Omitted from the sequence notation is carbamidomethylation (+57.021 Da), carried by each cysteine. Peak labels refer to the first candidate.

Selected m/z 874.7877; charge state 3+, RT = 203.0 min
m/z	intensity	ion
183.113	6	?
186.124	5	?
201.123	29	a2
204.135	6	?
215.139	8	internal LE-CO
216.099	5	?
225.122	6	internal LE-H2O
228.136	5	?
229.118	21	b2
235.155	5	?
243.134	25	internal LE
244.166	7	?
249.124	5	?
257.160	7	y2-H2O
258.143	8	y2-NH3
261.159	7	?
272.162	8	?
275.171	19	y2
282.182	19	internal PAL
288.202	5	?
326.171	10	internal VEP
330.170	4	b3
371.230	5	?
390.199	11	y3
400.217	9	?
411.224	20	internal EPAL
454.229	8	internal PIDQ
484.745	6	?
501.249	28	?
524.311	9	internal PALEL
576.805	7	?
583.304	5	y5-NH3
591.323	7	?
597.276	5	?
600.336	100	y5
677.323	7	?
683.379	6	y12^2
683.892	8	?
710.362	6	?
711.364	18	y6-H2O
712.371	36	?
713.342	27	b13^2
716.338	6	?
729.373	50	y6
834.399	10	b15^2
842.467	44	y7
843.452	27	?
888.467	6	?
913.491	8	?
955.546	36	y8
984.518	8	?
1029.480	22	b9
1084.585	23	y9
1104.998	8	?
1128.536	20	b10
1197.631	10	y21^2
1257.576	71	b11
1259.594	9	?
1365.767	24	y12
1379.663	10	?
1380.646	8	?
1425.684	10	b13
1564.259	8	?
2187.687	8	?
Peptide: VETTDPEKEVEPALELLEPIDQK (confidence 99%)
Molecular formula: C115H188N26O43
Theoretical neutral mass: 2621.3324 Da
From protein: Rab GDP dissociation inhibitor alpha (GDI1, P31150)
Position in protein: 357-379
Residues whose order the peaks leave open: V1-E2, T4-E9, P12-A13, P19-I20, Q22-K23

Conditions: Biological source: Homo sapiens. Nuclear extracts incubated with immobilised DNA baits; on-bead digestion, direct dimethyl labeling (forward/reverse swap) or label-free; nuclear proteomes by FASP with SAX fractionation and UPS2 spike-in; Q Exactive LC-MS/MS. Recorded for this sample: material: peripheral blood mononuclear cell nuclear extract; treatment: none (nuclear proteome); extract: nuclear extract, FASP digest; method: label-free, SAX fractionation; fraction: SAX pH 3. Frag. method: HCD.